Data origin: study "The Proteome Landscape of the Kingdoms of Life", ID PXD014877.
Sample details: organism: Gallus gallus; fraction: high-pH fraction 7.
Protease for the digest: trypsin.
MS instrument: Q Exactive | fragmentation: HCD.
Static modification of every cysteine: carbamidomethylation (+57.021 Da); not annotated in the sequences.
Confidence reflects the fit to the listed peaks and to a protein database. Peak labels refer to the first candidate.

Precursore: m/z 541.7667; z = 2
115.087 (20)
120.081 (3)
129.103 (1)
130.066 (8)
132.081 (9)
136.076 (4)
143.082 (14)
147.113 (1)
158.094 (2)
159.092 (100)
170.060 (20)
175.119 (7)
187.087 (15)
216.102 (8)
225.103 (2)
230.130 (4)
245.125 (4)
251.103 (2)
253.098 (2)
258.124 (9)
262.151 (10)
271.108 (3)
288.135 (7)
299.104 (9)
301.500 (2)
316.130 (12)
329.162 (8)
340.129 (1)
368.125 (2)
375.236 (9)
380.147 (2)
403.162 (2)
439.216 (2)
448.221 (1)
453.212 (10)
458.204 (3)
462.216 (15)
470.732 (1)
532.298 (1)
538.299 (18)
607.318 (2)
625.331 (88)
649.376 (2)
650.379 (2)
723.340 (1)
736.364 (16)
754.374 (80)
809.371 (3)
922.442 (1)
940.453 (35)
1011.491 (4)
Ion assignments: {"y1 +R": 175.119, "y2 +S": 262.151, "y3 +I": 375.236, "y4 +Y": 538.299, "y5 +S": 625.331, "y6 +E": 754.374, "y7 +W": 940.453, "y7²⁺": 470.732, "y8 +A": 1011.491, "b2 +AA": 143.082, "b3 +W": 329.162, "b4 +E": 458.204, "y1-NH3": 158.094, "y2-NH3": 245.125, "y5-H2O": 607.318, "y6-H2O": 736.364, "y7-H2O": 922.442, "y7-NH3²⁺": 462.216, "a2": 115.087, "int AW-CO": 230.130, "int SY": 251.103, "int AW": 258.124, "int WE-CO": 288.135, "int WE": 316.130, "int ESY": 380.147, "int WES": 403.162, "Imm-Y": 136.076, "Imm-W": 159.092}
Call: AAWESYISR
Confidence: 0.99
Chemical formula: C49H71N13O15; Intensity explained: 81%; Measured neutral mass: 1081.519 Da